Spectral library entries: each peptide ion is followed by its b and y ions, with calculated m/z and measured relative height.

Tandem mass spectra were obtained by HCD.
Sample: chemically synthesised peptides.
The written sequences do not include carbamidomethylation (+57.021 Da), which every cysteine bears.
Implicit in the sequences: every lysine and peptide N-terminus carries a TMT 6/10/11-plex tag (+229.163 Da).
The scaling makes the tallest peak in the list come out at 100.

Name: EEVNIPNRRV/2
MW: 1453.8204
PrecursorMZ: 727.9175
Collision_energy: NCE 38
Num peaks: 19
274.1874 21 y2
359.2128 27 b1
430.2885 7 y3
434.7592 1 y7++
484.2934 7 y8++
488.2554 36 b2
548.8147 19 y9++
587.3238 16 b3
591.3275 18 b8++
641.3842 15 y5
669.3780 100 b9++
701.3668 55 b4
754.4683 4 y6
814.4508 40 b5
868.5112 7 y7
967.5796 9 y8
1025.5465 4 b7
1096.6222 6 y9
1181.6476 12 b8

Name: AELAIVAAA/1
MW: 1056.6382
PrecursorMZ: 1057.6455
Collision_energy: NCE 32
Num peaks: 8
301.2073 8 b1
430.2499 27 b2
543.3340 35 b3
614.3711 100 b4
727.4551 87 b5
826.5236 53 b6
897.5607 33 b7
968.5978 12 b8

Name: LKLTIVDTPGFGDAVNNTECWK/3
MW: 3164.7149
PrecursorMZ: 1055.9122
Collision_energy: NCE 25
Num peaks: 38
376.2757 32 y1
457.8256 5 b4++
514.3676 14 b5++
562.3550 14 y2
563.9019 18 b6++
590.7845 9 y7++
621.4153 95 b7++
640.3188 5 y8++
671.9391 86 b8++
675.8373 5 y9++
720.4655 5 b9++
722.3857 23 y3
748.9763 14 b10++
822.5104 36 b11++
835.3958 5 y12++
851.0212 18 b12++
908.5347 45 b13++
912.4329 100 y14++
944.0532 41 b14++
952.4760 23 y5
962.9567 18 y15++
993.5874 64 b15++
1066.5189 18 y6
1107.6304 14 b17++
1126.7964 9 b6
1158.1542 9 b18++
1180.5618 59 y7
1222.6755 14 b19++
1241.8234 23 b7
1279.6302 18 y8
1302.6908 5 b20++
1342.8710 45 b8
1350.6674 18 y9
1395.7305 5 b21++
1465.6943 5 y10
1522.7157 14 y11
1823.8584 9 y14
1924.9061 5 y15

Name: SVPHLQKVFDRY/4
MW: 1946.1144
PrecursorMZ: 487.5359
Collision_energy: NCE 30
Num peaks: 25
182.0812 1 y1
317.2022 4 b1
325.6948 65 b4++
338.1823 13 y2
382.2368 8 b5++
416.2707 85 b2
416.9325 13 b7+++
433.2537 2 y8+++
446.2661 7 b6++
449.9553 6 b8+++
453.2092 2 y3
478.9400 3 y9+++
498.9781 2 b9+++
511.2909 19 y10+++
513.3234 16 b3
528.8056 26 y6++
537.3204 16 b10+++
544.3137 1 y11+++
592.8349 74 y7++
600.2776 6 y4
649.3770 100 y8++
650.3823 33 b4
699.3461 6 y5
717.9064 13 y9++
766.4328 4 y10++

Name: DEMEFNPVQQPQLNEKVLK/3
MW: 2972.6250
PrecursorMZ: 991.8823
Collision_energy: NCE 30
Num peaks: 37
345.1971 23 b1
376.2757 39 y1
473.3467 18 y4++
474.2397 21 b2
489.3598 21 y2
537.8680 8 y5++
588.4282 13 y3
594.8895 13 y6++
605.2802 17 b3
651.4315 9 y7++
715.4608 2 y8++
734.3228 50 b4
763.9872 92 y9++
828.0164 12 y10++
881.3912 35 b5
892.0457 15 y11++
941.5800 3 y12++
945.6861 9 y4
990.1063 37 y13++
995.4341 100 b6
1047.1278 8 y14++
1074.7288 5 y5
1092.4869 5 b7
1120.6620 4 y15++
1188.7716 11 y6
1191.5553 19 b8
1243.1436 2 b17++
1250.7035 2 y17++
1299.6855 3 b18++
1301.8557 5 y7
1315.2249 2 y18++
1319.6139 11 b9
1429.9143 2 y8
1447.6725 9 b10
1526.9670 30 y9
1655.0256 4 y10
1783.0842 3 y11

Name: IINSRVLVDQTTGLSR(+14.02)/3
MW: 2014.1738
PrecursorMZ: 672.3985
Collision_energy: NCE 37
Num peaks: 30
189.1346 39 y1
276.1666 4 y2
343.2543 20 b1
389.2507 2 y3
407.2608 22 b5++
446.2722 8 y4
456.3383 11 b2
456.7950 4 b6++
513.3371 11 b7++
547.3198 10 y5
562.8713 10 b8++
570.3813 10 b3
620.3848 100 b9++
648.3675 15 y6
657.4133 6 b4
684.4141 10 b10++
723.4072 4 y13++
734.9379 5 b11++
776.4261 48 y7
780.4286 6 y14++
785.4617 6 b12++
813.9725 22 b13++
836.9706 16 y15++
870.5145 8 b14++
891.4531 19 y8
914.0305 6 b15++
990.5214 11 y9
1103.6055 7 y10
1202.6740 5 y11
1239.7622 1 b9